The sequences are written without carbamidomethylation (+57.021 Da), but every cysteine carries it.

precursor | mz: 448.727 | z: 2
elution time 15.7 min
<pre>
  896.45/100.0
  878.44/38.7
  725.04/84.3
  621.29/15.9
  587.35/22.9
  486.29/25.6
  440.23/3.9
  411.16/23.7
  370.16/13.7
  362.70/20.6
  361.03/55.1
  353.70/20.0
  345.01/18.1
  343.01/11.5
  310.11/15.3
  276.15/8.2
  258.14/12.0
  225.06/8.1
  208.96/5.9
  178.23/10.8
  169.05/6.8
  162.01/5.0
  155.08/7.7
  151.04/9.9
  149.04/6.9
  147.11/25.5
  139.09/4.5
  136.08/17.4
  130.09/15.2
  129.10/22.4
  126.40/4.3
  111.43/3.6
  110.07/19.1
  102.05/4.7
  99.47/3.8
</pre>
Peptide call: DGHTPLEK (99%)
Mods: none | Chemical formula: C38H61N11O14 | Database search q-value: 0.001 | Protein match: Integrin-linked kinase (Ilk, Q9NHC7) | Position in protein: 132-139 | Protein's organism: Drosophila melanogaster | Order not shown by the fragments: D1-G2, P5-L6
Annotation:
<pre>
  896.45/100.0 <precursor>
  878.44/38.7 <none>
  725.04/84.3 <none>
  621.29/15.9 <b6>
  587.35/22.9 <y5>
  486.29/25.6 <y4>
  440.23/3.9 <none>
  411.16/23.7 <b4>
  370.16/13.7 <none>
  362.70/20.6 <y6(2+)>
  361.03/55.1 <none>
  353.70/20.0 <y6-H2O(2+)>
  345.01/18.1 <none>
  343.01/11.5 <none>
  310.11/15.3 <b3>
  276.15/8.2 <y2>
  258.14/12.0 <y2-H2O>
  225.06/8.1 <none>
  208.96/5.9 <none>
  178.23/10.8 <none>
  169.05/6.8 <none>
  162.01/5.0 <none>
  155.08/7.7 <none>
  151.04/9.9 <none>
  149.04/6.9 <none>
  147.11/25.5 <y1>
  139.09/4.5 <none>
  136.08/17.4 <none>
  130.09/15.2 <y1-NH3>
  129.10/22.4 <y1-H2O>
  126.40/4.3 <none>
  111.43/3.6 <none>
  110.07/19.1 <imm(H)>
  102.05/4.7 <imm(E)>
  99.47/3.8 <none>
</pre>

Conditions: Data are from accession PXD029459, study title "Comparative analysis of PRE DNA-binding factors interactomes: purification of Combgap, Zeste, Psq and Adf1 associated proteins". The biological source of the sample is Drosophila melanogaster. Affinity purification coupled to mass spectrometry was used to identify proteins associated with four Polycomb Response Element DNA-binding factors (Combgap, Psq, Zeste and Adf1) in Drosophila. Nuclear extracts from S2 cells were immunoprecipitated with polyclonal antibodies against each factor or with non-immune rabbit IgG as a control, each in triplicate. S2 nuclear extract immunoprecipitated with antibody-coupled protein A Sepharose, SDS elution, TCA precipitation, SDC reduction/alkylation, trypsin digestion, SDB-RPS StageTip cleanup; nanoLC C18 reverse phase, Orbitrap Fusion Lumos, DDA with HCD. Protease used: trypsin. The spectra were recorded on Orbitrap Fusion Lumos.